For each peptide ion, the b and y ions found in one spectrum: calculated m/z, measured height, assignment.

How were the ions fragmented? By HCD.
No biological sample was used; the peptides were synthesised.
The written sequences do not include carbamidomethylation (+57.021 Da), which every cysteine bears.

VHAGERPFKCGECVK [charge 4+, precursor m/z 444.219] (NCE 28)
147.1128 Th / 13 [y(1)]
237.1346 Th / 34 [b(2)]
246.1812 Th / 4 [y(2)]
308.1717 Th / 3 [b(3)]
325.6721 Th / 2 [b(6)(2+)]
376.6569 Th / 9 [y(6)(2+)]
406.2119 Th / 7 [y(3)]
427.5461 Th / 2 [y(10)(3+)]
447.7327 Th / 2 [b(8)(2+)]
489.5675 Th / 7 [y(12)(3+)]
494.2358 Th / 2 [b(5)]
510.2310 Th / 5 [b(13)(3+)]
511.7802 Th / 2 [b(9)(2+)]
513.2465 Th / 100 [y(13)(3+)]
514.2386 Th / 8 [y(8)(2+)]
535.2545 Th / 3 [y(4)]
543.2538 Th / 4 [b(14)(3+)]
558.9328 Th / 71 [y(14)(3+)]
562.7650 Th / 6 [y(9)(2+)]
592.2759 Th / 21 [y(5)]
640.8156 Th / 2 [y(10)(2+)]
684.8275 Th / 2 [b(12)(2+)]
705.3369 Th / 5 [y(11)(2+)]
733.8476 Th / 12 [y(12)(2+)]
752.3066 Th / 11 [y(6)]
764.8428 Th / 3 [b(13)(2+)]
769.3661 Th / 7 [y(13)(2+)]

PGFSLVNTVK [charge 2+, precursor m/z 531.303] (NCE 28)
147.1128 Th / 39 [y(1)]
155.0815 Th / 85 [b(2)]
246.1812 Th / 10 [y(2)]
302.1499 Th / 41 [b(3)]
347.2289 Th / 6 [y(3)]
389.1819 Th / 21 [b(4)]
454.2660 Th / 7 [y(8)(2+)]
461.2718 Th / 26 [y(4)]
502.2660 Th / 15 [b(5)]
560.3402 Th / 39 [y(5)]
601.3344 Th / 14 [b(6)]
673.4243 Th / 33 [y(6)]
715.3774 Th / 7 [b(7)]
760.4564 Th / 76 [y(7)]
816.4250 Th / 9 [b(8)]
907.5247 Th / 64 [y(8)]
915.4935 Th / 4 [b(9)]
964.5462 Th / 100 [y(9)]

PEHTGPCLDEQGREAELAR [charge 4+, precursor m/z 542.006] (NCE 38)
175.1190 Th / 38 [y(1)]
227.1026 Th / 6 [b(2)]
246.1561 Th / 10 [y(2)]
261.6190 Th / 5 [b(5)(2+)]
310.1454 Th / 8 [b(6)(2+)]
359.2401 Th / 12 [y(3)]
364.1616 Th / 15 [b(3)]
390.1607 Th / 8 [b(7)(2+)]
451.2462 Th / 8 [y(8)(2+)]
465.2092 Th / 4 [b(4)]
504.2162 Th / 14 [b(9)(2+)]
515.2755 Th / 27 [y(9)(2+)]
522.2307 Th / 26 [b(5)]
559.3198 Th / 6 [y(5)]
579.7968 Th / 57 [y(10)(2+)]
637.3102 Th / 100 [y(11)(2+)]
693.8522 Th / 64 [y(12)(2+)]
773.8676 Th / 39 [y(13)(2+)]
779.3141 Th / 12 [b(7)]
822.3939 Th / 9 [y(14)(2+)]

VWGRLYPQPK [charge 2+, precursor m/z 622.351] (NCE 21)
147.1128 Th / 3 [y(1)]
244.1656 Th / 100 [y(2)]
286.1550 Th / 8 [b(2)]
436.7425 Th / 3 [b(7)(2+)]
469.2769 Th / 21 [y(4)]
479.7771 Th / 2 [y(8)(2+)]
499.2776 Th / 2 [b(4)]
500.7718 Th / 11 [b(8)(2+)]
549.2982 Th / 6 [b(9)(2+)]
572.8167 Th / 10 [y(9)(2+)]
612.3616 Th / 4 [b(5)]
632.3402 Th / 4 [y(5)]
775.4250 Th / 30 [b(6)]
872.4777 Th / 2 [b(7)]
958.5469 Th / 6 [y(8)]
1000.5363 Th / 85 [b(8)]